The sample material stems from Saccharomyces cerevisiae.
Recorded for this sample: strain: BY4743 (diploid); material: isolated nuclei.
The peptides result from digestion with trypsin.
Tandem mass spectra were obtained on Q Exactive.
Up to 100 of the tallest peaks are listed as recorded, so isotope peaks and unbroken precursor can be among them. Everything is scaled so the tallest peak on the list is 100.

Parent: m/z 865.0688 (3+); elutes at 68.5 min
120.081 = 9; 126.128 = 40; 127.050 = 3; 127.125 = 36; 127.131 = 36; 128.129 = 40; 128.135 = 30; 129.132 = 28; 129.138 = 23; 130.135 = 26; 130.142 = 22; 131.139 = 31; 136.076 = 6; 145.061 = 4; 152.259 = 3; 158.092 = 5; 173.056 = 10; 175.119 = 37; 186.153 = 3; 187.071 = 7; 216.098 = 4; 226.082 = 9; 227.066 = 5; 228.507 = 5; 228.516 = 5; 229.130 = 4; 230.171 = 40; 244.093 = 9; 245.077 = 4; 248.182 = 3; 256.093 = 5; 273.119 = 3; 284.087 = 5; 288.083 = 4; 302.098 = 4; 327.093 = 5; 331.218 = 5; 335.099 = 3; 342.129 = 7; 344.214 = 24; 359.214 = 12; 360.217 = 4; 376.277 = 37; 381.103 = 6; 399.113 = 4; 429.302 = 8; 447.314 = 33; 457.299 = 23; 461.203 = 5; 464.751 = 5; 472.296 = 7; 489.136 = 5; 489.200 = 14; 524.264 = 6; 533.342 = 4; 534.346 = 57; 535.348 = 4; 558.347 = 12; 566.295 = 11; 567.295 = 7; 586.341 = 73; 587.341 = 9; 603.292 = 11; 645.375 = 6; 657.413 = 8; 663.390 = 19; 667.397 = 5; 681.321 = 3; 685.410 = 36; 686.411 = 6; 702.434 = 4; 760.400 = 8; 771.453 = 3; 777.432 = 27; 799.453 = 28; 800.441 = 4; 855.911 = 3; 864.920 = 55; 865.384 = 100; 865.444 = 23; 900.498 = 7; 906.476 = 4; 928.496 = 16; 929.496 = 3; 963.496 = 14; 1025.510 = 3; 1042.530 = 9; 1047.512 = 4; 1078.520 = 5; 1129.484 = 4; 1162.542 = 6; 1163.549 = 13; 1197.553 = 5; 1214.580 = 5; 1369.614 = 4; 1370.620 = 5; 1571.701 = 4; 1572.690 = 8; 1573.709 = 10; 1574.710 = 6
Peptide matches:
1) [TMT6plex]-NLEVNENGDGDEDGENESAK[TMT6plex] - very high
Modified residues: a TMT 6/10/11-plex tag on the N-terminus and a TMT 6/10/11-plex tag on K20
Molecular formula: C98[13C]8H167N27[15N]2O46
Precursor error: +0.6 ppm
Intensity explained: 67%
Bond coverage: 16 of 19
Source protein: Ribosome biogenesis protein ERB1 (ERB1, Q04660)
Residues: 546-565
Protein's organism: Saccharomyces cerevisiae
Measured neutral mass: 2592.185 Da
Ion assignments: [(376.277, "y1"), (447.314, "y2"), (534.346, "y3"), (663.390, "y4"), (777.432, "y5"), (906.476, "y6"), (963.496, "y7"), (1078.520, "y8"), (344.214, "b1"), (457.299, "b2"), (586.341, "b3"), (685.410, "b4"), (799.453, "b5"), (928.496, "b6"), (1042.530, "b7"), (1214.580, "b9"), (645.375, "y4-H2O"), (760.400, "y5-NH3"), (667.397, "b4-H2O"), (1025.510, "b7-NH3"), (1197.553, "b9-NH3"), (1369.614, "b11-NH3"), (429.302, "a2"), (558.347, "a3"), (657.413, "a4"), (771.453, "a5"), (900.498, "a6"), (145.061, "internal-GD-CO"), (173.056, "internal-GD"), (187.071, "internal-GE"), (216.098, "internal-NE-CO"), (226.082, "internal-NE-H2O"), (227.066, "internal-DE-H2O"), (244.093, "internal-NE"), (245.077, "internal-DE"), (284.087, "internal-GDE-H2O"), (288.083, "internal-DGD"), (302.098, "internal-GDE"), (230.171, "tag ion"), (126.128, "tag reporter"), (127.125, "tag reporter"), (127.131, "tag reporter"), (128.129, "tag reporter"), (128.135, "tag reporter"), (129.132, "tag reporter"), (129.138, "tag reporter"), (130.135, "tag reporter"), (130.142, "tag reporter"), (131.139, "tag reporter"), (535.348, "y3 isotope"), (587.341, "b3 isotope"), (686.411, "b4 isotope"), (929.496, "b6 isotope"), (1370.620, "b11-NH3 isotope")]